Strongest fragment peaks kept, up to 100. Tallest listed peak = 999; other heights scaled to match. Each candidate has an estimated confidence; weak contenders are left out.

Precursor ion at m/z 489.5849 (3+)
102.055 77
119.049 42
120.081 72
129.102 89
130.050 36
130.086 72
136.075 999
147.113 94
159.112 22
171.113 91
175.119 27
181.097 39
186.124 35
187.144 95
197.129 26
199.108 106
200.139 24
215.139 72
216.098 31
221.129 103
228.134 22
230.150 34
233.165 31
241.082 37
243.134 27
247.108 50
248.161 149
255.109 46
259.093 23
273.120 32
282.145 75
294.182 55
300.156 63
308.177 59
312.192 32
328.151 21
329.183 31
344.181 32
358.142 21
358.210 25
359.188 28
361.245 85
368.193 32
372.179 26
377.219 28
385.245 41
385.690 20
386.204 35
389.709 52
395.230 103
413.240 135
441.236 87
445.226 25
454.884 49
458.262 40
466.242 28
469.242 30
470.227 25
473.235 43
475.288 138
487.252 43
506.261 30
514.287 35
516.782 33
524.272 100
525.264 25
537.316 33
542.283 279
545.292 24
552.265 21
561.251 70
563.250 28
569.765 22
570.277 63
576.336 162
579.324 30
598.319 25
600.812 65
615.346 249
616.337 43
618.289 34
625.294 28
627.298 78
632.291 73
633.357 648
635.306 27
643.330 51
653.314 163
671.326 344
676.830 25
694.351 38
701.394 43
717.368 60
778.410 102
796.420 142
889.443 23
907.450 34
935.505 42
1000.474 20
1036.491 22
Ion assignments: imm(E) = 102.055, y1-H2O = 129.102, y1-NH3 = 130.086, imm(Y) = 136.075, y1 = 147.113, a2 = 171.113, b2-H2O = 181.097, int. TL-CO = 187.144, int. TL-H2O = 197.129, b2 = 199.108, int. NL-CO = 200.139, int. TL = 215.139, int. TN = 216.098, int. NL = 228.134, y2-H2O = 230.150, int. EE-H2O = 241.082, int. LE = 243.134, y2 = 248.161, int. GTN-H2O = 255.109, int. EE = 259.093, int. GTN = 273.120, b3-H2O = 282.145, int. PTL-H2O = 294.182, b3 = 300.156, y6-H2O²⁺ = 308.177, int. PTL = 312.192, int. TNL = 329.183, int. TLE = 344.181, y3 = 361.245, int. LEE = 372.179, a4 = 385.245, int. GTNL = 386.204, y7-H2O²⁺ = 389.709, b4-H2O = 395.230, b4 = 413.240, int. PTLE = 441.236, y4-NH3 = 458.262, y4 = 475.288, a5 = 514.287, b5-H2O = 524.272, b5 = 542.283, int. PTLEE = 570.277, y5 = 576.336, y6-H2O = 615.346, y6-NH3 = 616.337, y6 = 633.357, a6 = 643.330, b6-H2O = 653.314, b6 = 671.326, y7-H2O = 778.410, y7 = 796.420, y8-H2O = 907.450, y9-H2O = 1036.491
Proposed peptide: TPTLEEYGTNLTK
Match confidence: 0.99
PTMs: none
Elemental formula: C64H103N15O24
Theoretical neutral mass: 1465.7300 Da
Mass error: +1.9 ppm
Backbone bonds with an ion: 11 of 12
Precursor neutral mass: 1465.733 Da
Order not shown by the fragments: T1-P2

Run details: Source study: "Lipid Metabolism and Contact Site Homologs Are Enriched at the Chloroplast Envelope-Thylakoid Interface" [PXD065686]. In terms of species, the sample is from Lathyrus oleraceus. Sample details: material: chloroplast membrane fraction; extract: sucrose gradient membrane fraction, in-gel tryptic digest. The proteins underwent trypsin digestion. Mass spectrometer: Orbitrap Eclipse.